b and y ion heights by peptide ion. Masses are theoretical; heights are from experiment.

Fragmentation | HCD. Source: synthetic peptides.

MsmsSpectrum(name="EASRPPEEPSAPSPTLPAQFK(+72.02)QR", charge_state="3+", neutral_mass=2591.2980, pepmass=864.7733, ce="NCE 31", mz=[175.119, 201.087, 271.140, 303.178, 384.188, 425.233, 444.220, 448.709, 473.759, 497.235, 503.294, 530.301, 540.751, 576.270, 624.796, 629.351, 638.326, 650.362, 668.312, 672.867, 716.839, 721.394, 756.912, 767.363, 767.368, 778.421, 823.905, 848.954, 849.458, 872.431, 896.411, 907.950, 946.510, 1026.523, 1059.595, 1075.050, 1080.496, 1145.571, 1151.533, 1153.100, 1160.642, 1257.695, 1335.618, 1344.727, 1441.780, 1533.718, 1646.802], height=[9, 2, 1, 4, 1, 1, 12, 3, 25, 2, 6, 2, 1, 3, 2, 21, 1, 3, 5, 2, 1, 7, 1, 10, 10, 7, 4, 1, 9, 1, 20, 1, 100, 1, 6, 1, 4, 2, 35, 1, 5, 12, 10, 4, 8, 1, 2], annotation=["y1", "b2", "b5^2+", "y2", "b7^2+", "y6^2+", "b4", "b8^2+", "y7^2+", "b9^2+", "y3", "y8^2+", "b10^2+", "b11^2+", "b12^2+", "y10^2+", "b6", "y4", "b13^2+", "y11^2+", "b14^2+", "y12^2+", "y13^2+", "b15^2+", "b7", "y5", "b16^2+", "y15^2+", "y6", "b17^2+", "b8", "b18^2+", "y7", "y18^2+", "y8", "y19^2+", "b10", "b21^2+", "b11", "y20^2+", "y9", "y10", "b13", "y11", "y12", "b15", "b16"])

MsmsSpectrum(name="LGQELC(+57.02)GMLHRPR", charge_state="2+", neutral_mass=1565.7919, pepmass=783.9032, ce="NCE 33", mz=[171.113, 175.119, 272.172, 299.171, 428.214, 565.332, 570.300, 634.821, 698.850, 727.361, 866.478, 1026.508, 1139.534, 1295.635], height=[12, 53, 100, 30, 33, 20, 57, 16, 18, 20, 17, 20, 11, 28], annotation=["b2", "y1", "y2", "b3", "b4", "y4", "y9^2+", "y10^2+", "y11^2+", "y12^2+", "y7", "y8", "b10", "b11"])

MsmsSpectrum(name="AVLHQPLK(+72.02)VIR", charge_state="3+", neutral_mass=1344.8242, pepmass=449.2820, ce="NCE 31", mz=[171.113, 175.119, 194.139, 275.161, 284.197, 288.203, 294.197, 323.687, 350.739, 387.271, 399.266, 531.825, 549.314, 587.388, 637.901, 646.367, 700.472, 759.451, 797.524, 925.583, 959.567, 1058.636, 1062.642], height=[25, 56, 2, 7, 2, 18, 10, 2, 2, 40, 2, 15, 29, 100, 6, 7, 5, 5, 56, 35, 4, 2, 1], annotation=["b2", "y1", "y3^2+", "b5^2+", "b3", "y2", "y4^2+", "b6^2+", "y5^2+", "y3", "y6^2+", "y8^2+", "b5", "y4", "y10^2+", "b6", "y5", "b7", "y6", "y7", "b8", "b9", "y8"])

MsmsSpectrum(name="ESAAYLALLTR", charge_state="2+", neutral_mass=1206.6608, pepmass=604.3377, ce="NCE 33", mz=[175.119, 217.082, 276.167, 288.119, 359.156, 389.251, 502.335, 573.372, 686.456, 849.519, 920.556, 991.594, 1078.625], height=[52, 18, 10, 23, 8, 17, 30, 87, 100, 85, 41, 24, 5], annotation=["y1", "b2", "y2", "b3", "b4", "y3", "y4", "y5", "y6", "y7", "y8", "y9", "y10"])

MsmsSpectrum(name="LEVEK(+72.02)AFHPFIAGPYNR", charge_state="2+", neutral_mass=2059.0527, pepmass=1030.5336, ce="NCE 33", mz=[175.119, 243.134, 342.202, 471.245, 549.278, 586.304, 606.299, 671.361, 677.337, 742.398, 790.421, 795.415, 889.467, 909.470, 937.489, 1026.526, 1034.542, 1171.601, 1270.647, 1318.669, 1389.706, 1454.768, 1589.822], height=[9, 18, 12, 3, 4, 4, 8, 4, 13, 11, 7, 7, 4, 8, 8, 13, 100, 28, 4, 20, 17, 4, 7], annotation=["y1", "b2", "b3", "b4", "y4", "y10^2+", "y5", "b5", "y6", "b6", "y7", "y13^2+", "b7", "y15^2+", "y8", "b8", "y9", "y10", "b10", "y11", "y12", "b12", "y13"])

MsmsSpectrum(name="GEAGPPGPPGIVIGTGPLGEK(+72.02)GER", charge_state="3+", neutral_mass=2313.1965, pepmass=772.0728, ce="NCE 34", mz=[175.119, 181.095, 187.071, 258.108, 315.130, 412.183, 509.235, 760.362, 817.384, 860.447, 930.468], height=[33, 5, 87, 13, 100, 15, 4, 7, 12, 26, 14], annotation=["y1", "y3^2+", "b2", "b3", "b4", "b5", "b6", "b9", "b10", "y7", "b11"])